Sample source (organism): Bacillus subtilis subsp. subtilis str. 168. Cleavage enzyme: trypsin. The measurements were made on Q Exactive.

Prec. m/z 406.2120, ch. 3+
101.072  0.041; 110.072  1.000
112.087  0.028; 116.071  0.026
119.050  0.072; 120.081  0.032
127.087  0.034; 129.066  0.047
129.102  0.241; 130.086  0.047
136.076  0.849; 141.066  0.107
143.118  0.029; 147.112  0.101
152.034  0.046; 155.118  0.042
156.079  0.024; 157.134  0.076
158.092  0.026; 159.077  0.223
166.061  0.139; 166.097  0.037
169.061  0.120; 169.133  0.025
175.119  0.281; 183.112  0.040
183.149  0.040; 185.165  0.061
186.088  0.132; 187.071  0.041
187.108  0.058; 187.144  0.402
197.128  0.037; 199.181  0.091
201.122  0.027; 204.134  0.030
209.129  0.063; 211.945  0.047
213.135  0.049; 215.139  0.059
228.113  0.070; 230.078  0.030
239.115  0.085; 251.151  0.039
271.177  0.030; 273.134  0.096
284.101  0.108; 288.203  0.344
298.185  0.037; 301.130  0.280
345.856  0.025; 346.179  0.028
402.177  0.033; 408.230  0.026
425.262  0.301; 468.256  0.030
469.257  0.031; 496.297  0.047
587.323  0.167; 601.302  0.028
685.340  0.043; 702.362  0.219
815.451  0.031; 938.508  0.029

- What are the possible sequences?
  1) YHTLNYHLR	99%

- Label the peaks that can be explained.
  imm(H)	110.072
imm(R-NH3)	112.087
imm(Y)	136.076
y1-NH3	158.092
y1	175.119
int(TL-CO)	187.144
int(TL-H2O)	197.128
y3 2+	213.135
int(TL)	215.139
int(HT)	239.115
int(HL)	251.151
y2-NH3	271.177
a2	273.134
y2	288.203
b2	301.130
b3	402.177
y6 2+	408.230
y3	425.262
y5-NH3	685.340
y5	702.362
y6	815.451

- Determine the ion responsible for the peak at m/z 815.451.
  For m/z 815.451, the assignment is y6: the last 6 residues (LNYHLR), charge 1+.

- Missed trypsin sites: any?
  Missed sites: 0.

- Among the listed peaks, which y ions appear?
  y1, y2, y3, y5 and y6.

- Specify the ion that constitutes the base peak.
  What appears at m/z 110.072 is imm(H), namely the immonium ion of histidine.